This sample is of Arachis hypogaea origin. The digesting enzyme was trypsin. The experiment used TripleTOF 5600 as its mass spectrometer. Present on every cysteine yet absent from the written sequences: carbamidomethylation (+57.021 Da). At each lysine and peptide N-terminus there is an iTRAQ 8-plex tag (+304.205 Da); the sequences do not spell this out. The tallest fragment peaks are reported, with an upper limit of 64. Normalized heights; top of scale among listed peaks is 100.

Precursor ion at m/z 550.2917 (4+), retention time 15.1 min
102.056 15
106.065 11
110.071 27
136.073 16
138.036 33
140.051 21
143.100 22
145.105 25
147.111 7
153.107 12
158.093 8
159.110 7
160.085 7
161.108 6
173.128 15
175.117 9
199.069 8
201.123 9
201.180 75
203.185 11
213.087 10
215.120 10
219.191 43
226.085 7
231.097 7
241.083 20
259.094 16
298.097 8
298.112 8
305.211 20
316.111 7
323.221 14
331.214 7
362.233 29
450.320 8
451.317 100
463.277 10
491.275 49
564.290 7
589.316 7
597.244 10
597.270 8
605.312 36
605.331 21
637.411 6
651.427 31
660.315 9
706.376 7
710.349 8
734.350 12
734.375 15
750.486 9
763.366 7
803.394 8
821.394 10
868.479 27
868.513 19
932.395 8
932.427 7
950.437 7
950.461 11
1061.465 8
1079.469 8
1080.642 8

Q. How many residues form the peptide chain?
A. Residue count: 15.

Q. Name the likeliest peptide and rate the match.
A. GENESEEQGAIVTVK 90%

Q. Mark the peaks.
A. y(1) = 451.317, b(2) = 491.275, b(3) = 605.312, y(3) = 651.427, b(1) = 362.233, tag ion = 305.211, immonium E = 102.056, b(4) = 734.350, a(2) = 463.277, b(5) = 821.394, b(5)-H2O = 803.394, b(7)-H2O = 1061.465, b(7) = 1079.469, b(6)-H2O = 932.427, b(6) = 950.437

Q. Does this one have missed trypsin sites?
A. Zero missed sites.

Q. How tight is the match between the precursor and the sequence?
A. Theoretical m/z 550.2995; mass error -14.1 ppm.

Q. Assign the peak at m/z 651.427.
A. The annotation at m/z 651.427 is y(3), which stands for the last 3 residues (TVK), charge 1+.

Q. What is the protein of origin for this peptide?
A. Arachin 6 (A1DZF0), residues 286 to 300 (other genes whose proteins hold it: 2).